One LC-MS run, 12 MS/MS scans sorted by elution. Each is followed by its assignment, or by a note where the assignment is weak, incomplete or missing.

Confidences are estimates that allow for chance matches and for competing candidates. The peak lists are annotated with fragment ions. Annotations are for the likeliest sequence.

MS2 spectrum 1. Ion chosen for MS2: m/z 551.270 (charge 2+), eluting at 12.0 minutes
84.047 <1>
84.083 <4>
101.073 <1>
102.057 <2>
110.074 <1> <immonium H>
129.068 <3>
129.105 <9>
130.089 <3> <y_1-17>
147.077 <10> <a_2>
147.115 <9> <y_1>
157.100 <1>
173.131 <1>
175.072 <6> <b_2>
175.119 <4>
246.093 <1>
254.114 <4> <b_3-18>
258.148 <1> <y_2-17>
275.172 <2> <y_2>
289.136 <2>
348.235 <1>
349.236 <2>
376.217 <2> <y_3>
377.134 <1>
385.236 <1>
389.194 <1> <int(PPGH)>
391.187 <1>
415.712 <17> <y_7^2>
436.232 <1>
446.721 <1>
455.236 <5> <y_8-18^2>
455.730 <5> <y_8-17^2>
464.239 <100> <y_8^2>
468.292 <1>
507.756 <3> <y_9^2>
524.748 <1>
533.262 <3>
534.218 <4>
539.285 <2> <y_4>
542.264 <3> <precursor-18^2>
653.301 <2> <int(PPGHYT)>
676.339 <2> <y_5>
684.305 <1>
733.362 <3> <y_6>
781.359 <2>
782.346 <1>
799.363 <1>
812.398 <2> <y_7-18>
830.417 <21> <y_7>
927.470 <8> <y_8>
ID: SSPPGHYTQK [very high, 99%]
Molecular formula: C48H72N14O16 | Matched intensity: 80% | Bond coverage: 9 of 9 | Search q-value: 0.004

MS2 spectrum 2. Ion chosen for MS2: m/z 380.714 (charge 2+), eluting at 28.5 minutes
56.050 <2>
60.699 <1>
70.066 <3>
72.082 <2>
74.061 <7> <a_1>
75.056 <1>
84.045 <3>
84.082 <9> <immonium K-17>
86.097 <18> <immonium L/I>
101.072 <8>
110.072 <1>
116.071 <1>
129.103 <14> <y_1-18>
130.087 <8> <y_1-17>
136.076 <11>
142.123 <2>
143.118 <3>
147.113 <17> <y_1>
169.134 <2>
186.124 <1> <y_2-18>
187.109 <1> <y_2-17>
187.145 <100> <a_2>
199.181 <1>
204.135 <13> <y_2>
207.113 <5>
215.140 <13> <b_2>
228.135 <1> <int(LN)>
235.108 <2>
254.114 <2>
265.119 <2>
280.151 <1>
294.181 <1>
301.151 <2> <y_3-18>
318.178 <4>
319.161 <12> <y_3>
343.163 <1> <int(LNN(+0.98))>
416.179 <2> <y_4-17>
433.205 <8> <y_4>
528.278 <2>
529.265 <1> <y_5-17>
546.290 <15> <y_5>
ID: TILNN(+0.98)GK [high, 85%] or TILN(+0.98)NGK [very low, 10%]
The doubt is over which residue is modified.
Molecular formula: C32H57N9O12 | Matched intensity: 80% | Bond coverage: 5 of 6 | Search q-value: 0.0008

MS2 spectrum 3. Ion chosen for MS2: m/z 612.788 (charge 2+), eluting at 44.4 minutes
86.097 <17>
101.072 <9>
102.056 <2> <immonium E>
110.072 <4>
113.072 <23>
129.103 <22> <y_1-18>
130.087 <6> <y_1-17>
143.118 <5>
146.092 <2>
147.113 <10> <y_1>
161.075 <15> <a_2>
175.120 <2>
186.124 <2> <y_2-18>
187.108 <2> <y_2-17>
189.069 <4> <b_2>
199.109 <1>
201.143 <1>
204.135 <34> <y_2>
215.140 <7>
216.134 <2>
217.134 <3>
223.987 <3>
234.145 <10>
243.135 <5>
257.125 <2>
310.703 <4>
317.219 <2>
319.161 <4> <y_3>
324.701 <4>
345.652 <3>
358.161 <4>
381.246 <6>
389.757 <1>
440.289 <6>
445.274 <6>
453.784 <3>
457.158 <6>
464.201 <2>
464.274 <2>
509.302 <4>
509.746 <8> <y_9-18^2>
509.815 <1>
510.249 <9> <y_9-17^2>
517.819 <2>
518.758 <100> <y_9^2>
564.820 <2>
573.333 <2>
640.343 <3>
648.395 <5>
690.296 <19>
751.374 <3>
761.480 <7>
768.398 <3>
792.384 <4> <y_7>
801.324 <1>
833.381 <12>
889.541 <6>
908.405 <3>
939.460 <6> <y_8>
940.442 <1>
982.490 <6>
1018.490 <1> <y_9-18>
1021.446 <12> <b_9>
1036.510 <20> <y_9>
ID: GMPFSRTEDGK [very high, 99%]
Molecular formula: C51H81N15O18S | Matched intensity: 53% | Bond coverage: 6 of 10 | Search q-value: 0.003

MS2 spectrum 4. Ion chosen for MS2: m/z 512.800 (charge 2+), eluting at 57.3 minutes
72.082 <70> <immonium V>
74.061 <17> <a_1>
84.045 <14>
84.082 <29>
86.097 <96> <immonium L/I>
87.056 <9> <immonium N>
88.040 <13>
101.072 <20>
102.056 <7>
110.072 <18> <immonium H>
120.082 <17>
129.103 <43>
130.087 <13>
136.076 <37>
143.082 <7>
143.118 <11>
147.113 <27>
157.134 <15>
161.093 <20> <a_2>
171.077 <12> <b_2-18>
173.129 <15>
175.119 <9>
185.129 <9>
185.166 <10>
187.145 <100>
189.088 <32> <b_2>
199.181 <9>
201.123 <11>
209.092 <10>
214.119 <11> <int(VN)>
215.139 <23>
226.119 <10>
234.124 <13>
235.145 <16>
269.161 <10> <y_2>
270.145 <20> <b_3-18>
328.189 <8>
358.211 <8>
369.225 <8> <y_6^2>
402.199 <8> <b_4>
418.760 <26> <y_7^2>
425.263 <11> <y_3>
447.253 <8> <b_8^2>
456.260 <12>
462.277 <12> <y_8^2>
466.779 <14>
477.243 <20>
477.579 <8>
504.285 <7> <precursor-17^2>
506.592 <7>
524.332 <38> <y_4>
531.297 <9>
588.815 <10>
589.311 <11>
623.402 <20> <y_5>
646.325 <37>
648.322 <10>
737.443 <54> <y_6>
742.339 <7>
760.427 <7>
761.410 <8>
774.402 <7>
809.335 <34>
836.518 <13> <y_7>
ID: TSVNVVRHL [very high, 99%]
Molecular formula: C44H77N15O13 | Matched intensity: 42% | Bond coverage: 8 of 8 | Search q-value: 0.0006

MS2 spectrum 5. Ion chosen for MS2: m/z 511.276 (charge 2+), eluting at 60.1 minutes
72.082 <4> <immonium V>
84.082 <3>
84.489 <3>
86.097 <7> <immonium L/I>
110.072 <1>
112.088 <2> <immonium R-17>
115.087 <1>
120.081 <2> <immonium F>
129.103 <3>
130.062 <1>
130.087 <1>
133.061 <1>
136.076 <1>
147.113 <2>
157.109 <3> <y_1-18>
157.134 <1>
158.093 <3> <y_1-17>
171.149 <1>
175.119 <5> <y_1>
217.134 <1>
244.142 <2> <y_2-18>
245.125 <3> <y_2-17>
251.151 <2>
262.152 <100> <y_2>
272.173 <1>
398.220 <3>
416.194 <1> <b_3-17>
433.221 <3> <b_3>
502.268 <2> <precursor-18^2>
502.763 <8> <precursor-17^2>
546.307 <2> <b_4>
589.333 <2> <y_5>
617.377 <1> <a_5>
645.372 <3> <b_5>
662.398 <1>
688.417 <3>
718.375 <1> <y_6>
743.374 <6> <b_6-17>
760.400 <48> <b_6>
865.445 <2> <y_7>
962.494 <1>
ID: RFQ(+0.98)LVDSR [very high, 99%]
Molecular formula: C44H72N14O14 | Matched intensity: 86% | Bond coverage: 7 of 7 | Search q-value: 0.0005

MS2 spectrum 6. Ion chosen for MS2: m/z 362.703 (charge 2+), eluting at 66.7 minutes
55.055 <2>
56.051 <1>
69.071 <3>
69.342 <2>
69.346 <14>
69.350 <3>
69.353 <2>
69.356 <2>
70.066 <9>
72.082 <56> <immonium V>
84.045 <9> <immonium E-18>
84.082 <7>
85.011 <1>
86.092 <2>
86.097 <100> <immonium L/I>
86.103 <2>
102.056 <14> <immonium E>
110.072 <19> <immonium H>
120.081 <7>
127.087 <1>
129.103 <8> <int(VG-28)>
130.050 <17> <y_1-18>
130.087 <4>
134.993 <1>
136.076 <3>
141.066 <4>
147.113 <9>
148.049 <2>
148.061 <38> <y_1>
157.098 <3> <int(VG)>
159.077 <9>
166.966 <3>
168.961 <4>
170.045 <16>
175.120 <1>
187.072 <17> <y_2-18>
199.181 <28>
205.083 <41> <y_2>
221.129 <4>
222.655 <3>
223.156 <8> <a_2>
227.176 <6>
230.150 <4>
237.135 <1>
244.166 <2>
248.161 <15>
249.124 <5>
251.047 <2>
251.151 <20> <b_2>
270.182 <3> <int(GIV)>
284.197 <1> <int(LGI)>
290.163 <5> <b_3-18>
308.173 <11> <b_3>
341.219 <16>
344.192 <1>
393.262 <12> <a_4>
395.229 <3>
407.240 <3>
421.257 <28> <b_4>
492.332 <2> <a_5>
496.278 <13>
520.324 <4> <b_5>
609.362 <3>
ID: HLGIVGE [high, 90%]
Molecular formula: C32H53N9O10 | Matched intensity: 65% | Bond coverage: 5 of 6 | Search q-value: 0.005

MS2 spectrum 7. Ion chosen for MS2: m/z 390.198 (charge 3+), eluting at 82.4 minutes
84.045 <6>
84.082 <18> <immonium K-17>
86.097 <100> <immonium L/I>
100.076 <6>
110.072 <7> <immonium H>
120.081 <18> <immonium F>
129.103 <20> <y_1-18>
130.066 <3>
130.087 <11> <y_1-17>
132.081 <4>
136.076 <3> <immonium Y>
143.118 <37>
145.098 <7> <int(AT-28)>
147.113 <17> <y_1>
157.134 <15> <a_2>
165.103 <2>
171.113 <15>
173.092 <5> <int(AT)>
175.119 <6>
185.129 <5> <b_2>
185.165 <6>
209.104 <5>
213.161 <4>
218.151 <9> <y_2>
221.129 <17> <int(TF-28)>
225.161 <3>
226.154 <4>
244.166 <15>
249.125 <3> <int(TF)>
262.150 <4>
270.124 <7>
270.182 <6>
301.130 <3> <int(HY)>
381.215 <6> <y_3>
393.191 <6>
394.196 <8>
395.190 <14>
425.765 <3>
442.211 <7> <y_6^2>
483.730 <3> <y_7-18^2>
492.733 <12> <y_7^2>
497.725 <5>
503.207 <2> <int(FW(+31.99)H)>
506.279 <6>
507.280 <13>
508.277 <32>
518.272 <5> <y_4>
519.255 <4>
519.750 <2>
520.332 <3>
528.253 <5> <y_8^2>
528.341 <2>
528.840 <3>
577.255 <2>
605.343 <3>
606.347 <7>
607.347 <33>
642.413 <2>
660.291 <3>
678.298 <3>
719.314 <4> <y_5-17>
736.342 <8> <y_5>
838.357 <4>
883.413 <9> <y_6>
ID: LATFW(+31.99)HYAK [high, 90%]
Molecular formula: C57H77N13O14 | Matched intensity: 52% | Bond coverage: 8 of 8 | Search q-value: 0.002

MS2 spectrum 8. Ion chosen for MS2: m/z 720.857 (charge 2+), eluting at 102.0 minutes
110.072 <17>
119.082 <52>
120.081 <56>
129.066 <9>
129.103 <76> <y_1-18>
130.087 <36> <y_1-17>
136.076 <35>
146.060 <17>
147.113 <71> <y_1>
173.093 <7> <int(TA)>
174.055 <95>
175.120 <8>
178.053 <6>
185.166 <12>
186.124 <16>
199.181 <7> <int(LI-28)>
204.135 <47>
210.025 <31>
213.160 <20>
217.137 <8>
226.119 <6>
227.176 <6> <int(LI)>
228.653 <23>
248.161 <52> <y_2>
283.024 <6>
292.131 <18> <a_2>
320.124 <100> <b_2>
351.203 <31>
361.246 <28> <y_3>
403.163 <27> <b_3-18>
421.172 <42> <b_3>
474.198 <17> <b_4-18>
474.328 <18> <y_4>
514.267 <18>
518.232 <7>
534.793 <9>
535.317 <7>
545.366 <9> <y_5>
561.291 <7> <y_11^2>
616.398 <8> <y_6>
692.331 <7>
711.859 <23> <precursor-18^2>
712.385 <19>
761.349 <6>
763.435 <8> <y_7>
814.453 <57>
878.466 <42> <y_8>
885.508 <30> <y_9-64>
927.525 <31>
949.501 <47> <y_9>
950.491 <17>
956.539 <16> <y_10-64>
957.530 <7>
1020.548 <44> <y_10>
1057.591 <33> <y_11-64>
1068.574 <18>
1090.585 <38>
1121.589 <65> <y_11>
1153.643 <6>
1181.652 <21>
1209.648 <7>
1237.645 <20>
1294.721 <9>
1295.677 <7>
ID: TW(+31.99)TAADM(+15.99)AALITK [high, 90%]
Molecular formula: C62H101N15O22S | Matched intensity: 51% | Bond coverage: 11 of 12 | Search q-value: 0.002

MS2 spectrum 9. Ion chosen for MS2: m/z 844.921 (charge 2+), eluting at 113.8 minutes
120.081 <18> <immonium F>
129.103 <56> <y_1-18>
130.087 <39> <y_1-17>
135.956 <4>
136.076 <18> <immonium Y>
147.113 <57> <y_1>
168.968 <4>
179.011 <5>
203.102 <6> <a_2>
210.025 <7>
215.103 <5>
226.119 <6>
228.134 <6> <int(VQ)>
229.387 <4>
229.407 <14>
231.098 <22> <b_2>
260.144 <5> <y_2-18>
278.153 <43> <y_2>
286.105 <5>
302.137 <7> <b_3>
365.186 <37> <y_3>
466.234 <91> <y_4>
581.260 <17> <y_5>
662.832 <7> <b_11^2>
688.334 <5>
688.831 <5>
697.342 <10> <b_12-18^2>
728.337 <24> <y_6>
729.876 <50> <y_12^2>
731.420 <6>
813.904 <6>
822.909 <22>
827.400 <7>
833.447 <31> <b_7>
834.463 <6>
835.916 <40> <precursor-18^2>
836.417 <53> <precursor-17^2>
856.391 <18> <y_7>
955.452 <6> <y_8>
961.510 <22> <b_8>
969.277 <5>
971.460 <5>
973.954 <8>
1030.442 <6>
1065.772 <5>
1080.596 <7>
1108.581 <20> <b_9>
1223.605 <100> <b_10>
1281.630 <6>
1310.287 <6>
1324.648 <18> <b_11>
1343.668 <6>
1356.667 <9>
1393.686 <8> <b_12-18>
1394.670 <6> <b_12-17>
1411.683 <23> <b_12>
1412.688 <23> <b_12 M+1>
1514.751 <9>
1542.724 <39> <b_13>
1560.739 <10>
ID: TQ(+0.98)AYRLVQFDTSMK [very high, 99%]
Molecular formula: C74H117N19O24S | Matched intensity: 83% | Bond coverage: 10 of 13 | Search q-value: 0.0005

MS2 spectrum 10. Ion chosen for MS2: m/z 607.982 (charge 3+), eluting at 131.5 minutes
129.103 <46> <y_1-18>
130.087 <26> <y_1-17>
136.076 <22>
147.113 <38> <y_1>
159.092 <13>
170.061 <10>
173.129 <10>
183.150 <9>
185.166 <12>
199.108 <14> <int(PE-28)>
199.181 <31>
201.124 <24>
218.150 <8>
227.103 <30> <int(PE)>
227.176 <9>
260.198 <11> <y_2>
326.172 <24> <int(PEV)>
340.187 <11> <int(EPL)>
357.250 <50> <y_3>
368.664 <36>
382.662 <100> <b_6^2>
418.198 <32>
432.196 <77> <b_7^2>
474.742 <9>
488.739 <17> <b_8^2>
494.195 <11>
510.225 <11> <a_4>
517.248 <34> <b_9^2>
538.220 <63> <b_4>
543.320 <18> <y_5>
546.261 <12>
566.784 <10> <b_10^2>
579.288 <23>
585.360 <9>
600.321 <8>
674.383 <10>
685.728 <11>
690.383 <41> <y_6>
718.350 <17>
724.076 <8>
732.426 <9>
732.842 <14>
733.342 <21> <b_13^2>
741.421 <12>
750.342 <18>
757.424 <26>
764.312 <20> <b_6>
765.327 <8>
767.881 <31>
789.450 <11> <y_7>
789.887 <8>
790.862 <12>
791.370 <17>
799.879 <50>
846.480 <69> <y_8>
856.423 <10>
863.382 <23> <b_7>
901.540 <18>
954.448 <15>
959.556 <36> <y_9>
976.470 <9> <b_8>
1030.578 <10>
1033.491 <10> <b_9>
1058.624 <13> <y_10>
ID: C(+39.99)RTHPEVIGVFGEPLK [moderate, 70%]

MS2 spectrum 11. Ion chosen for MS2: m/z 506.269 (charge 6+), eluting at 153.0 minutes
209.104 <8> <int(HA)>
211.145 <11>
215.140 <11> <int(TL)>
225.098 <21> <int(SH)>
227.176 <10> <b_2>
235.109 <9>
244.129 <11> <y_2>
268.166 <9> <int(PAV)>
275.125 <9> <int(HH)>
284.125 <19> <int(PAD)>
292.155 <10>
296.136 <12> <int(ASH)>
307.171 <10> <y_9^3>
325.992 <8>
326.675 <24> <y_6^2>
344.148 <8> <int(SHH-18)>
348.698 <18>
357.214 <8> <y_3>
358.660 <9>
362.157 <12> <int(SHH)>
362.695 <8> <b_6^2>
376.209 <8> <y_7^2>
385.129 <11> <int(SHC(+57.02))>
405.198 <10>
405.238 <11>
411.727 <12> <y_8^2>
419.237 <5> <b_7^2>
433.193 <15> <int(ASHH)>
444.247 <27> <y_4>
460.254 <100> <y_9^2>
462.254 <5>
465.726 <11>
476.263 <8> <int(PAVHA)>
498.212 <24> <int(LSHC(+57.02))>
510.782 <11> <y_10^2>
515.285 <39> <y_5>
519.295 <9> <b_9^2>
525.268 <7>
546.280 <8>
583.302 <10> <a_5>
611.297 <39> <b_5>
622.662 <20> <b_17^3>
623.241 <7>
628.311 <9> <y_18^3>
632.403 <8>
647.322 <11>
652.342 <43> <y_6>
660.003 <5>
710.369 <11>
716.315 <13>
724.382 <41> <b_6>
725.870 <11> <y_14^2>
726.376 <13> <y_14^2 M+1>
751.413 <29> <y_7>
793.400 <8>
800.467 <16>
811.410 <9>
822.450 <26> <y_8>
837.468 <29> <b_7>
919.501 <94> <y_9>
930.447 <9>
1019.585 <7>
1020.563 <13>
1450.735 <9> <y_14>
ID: LLSHC(+57.02)LLVTLASHHPADFTPAVHASLD(-18.01)K [high, 85%]
Molecular formula: C137H214N38O38S | Matched intensity: 78% | Bond coverage: 17 of 27 | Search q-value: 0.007

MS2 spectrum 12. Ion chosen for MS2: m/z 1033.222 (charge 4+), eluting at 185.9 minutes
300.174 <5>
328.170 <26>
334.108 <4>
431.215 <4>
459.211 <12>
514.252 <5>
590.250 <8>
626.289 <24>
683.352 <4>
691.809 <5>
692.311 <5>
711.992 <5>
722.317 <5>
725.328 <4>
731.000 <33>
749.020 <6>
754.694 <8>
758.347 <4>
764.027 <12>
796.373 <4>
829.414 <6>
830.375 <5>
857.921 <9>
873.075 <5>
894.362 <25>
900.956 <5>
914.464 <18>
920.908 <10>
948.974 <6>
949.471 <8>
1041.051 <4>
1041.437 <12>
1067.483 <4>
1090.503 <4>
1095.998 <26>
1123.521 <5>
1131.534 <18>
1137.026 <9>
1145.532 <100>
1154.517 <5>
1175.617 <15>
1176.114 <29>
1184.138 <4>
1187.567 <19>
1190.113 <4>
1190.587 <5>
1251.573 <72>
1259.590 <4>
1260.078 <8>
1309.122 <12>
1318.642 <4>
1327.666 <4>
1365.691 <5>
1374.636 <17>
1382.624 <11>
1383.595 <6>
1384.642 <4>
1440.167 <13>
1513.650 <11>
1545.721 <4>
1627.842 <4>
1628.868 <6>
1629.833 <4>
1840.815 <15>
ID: none found

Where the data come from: organism=Mus musculus. Experimental condition: material: primary hepatocytes; genotype: liver-specific Cluh knockout. Digestion: trypsin. The mass spectrometer used was Q Exactive, with HCD as the fragmentation method.